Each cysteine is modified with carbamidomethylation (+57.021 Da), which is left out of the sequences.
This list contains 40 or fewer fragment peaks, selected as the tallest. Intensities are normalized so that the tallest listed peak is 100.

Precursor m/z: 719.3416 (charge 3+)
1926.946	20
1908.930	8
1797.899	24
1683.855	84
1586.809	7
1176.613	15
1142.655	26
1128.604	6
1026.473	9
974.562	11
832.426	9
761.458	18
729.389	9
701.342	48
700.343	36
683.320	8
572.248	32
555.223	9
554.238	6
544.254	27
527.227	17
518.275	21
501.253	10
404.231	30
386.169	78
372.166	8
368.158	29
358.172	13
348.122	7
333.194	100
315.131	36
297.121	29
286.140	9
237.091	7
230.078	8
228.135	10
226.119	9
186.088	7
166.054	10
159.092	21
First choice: NDENPEITDRFEFFIGGR [good]
Chemical formula: C95H138N26O32 | Precursor mass error: +2.7 ppm | Explained intensity: 19% | Bond coverage: 6 of 17
Ions assigned: 230.078 b_2 | 729.389 y_12++ | 1128.604 y_9 | 1586.809 y_13 | 1683.855 y_14 | 1797.899 y_15 | 1908.930 y_16-H2O | 1926.946 y_16

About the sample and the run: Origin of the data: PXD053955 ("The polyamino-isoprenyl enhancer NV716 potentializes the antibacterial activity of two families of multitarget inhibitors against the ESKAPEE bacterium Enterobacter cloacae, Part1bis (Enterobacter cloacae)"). The sample analysed here came from Enterobacter cloacae. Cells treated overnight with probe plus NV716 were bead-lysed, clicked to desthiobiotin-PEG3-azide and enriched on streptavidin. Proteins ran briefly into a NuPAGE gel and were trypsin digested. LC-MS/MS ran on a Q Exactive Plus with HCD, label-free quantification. Conditions of this sample: strain: ATCC 23355; material: cell lysate; extract: streptavidin enrichment of click-labelled proteins. Protein cleavage by trypsin. For these measurements the instrument was Q Exactive Plus. The software merged each recognised isotope cluster into one peak at charge 1.